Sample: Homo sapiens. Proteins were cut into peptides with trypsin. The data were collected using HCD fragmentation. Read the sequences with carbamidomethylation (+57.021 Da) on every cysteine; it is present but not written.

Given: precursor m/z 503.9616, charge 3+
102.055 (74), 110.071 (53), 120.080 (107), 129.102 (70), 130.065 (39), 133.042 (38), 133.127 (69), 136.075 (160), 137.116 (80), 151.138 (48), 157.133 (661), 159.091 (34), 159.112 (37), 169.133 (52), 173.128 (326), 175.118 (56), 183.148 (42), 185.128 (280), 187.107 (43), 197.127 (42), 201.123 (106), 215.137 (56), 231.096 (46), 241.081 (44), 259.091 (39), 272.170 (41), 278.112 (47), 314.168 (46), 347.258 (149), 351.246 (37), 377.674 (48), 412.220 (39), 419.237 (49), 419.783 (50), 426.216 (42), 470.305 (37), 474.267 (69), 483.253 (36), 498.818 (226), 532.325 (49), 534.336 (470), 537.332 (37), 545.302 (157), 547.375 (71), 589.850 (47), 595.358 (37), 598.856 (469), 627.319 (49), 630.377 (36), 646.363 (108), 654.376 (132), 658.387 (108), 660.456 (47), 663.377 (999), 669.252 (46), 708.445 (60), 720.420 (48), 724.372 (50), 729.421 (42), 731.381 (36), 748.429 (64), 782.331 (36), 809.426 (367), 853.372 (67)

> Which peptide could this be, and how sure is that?
ALEEAGTILLRAPR, very high

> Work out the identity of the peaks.
y(12)++ 663.38 | a(2)+ 157.13 | y(10)++ 534.34 | y(11)++ 598.86 | b(2)+ 185.13 | y(9)++ 498.82 | y(12)-H2O++ 654.38 | immonium E 102.06 | y(6)-NH3+ 708.45 | int. TI 215.14 | y(1)+ 175.12 | y(7)++ 419.78 | y(11)-H2O++ 589.85 | int. EE-CO 231.10 | b(3)+ 314.17 | int. EE-H2O 241.08 | int. TI-H2O 197.13 | y(2)+ 272.17 | int. EE 259.09 | y(8)++ 470.31

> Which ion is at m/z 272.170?
Peak m/z 272.170 -> y(2)+: the last 2 residues (PR), charge 1+.

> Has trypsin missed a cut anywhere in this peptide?
1 found, after R11.